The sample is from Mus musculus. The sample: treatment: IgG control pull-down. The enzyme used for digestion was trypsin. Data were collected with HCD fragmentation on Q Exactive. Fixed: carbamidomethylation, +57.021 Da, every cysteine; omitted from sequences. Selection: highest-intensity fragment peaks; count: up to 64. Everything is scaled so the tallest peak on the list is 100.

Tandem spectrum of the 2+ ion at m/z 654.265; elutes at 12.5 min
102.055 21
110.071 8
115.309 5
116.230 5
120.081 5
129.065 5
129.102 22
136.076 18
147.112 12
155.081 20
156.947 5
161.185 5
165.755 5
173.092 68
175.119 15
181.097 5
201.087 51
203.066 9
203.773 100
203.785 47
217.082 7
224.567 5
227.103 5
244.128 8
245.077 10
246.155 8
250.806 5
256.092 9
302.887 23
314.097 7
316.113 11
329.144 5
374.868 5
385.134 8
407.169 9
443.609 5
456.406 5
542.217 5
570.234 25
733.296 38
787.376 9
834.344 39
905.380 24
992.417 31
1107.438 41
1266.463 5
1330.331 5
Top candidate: unidentified
Observed mass: 1306.515 Da